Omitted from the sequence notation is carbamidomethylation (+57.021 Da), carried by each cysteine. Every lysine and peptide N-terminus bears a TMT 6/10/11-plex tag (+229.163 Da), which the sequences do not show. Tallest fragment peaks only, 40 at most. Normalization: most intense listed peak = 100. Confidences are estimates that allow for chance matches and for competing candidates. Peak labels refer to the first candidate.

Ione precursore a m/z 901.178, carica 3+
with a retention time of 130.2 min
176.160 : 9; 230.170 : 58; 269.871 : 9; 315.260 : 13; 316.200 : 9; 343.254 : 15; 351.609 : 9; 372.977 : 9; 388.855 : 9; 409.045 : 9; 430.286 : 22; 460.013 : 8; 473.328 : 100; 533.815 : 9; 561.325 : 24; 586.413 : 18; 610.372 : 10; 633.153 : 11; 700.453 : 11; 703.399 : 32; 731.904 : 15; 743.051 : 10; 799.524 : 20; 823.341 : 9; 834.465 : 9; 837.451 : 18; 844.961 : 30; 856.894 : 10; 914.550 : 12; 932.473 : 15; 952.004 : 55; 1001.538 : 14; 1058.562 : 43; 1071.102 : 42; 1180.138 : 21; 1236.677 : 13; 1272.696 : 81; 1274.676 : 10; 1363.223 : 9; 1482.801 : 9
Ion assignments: 230.170 = whole tag, 315.260 = a1, 343.254 = b1, 430.286 = b2, 473.328 = y2, 561.325 = b3, 586.413 = y3, 610.372 = b7++, 700.453 = y4, 703.399 = b9++, 731.904 = b10++, 799.524 = y5, 844.961 = b12++, 914.550 = y6, 952.004 = b14++, 1001.538 = b15++, 1058.562 = b16++, 1071.102 = y16++, 1180.138 = y18++, 1482.801 = y12
Possible sequences:
* ISMPGFKGEGPEVDVNLPK (almost certain)
Theoretical neutral mass: 2700.5129 Da

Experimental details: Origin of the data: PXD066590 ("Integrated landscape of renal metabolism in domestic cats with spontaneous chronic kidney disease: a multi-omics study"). organism=Felis catus. Conditions of this sample: material: kidney medulla. Protein digestion was performed with trypsin. Data were collected on Orbitrap Fusion Lumos.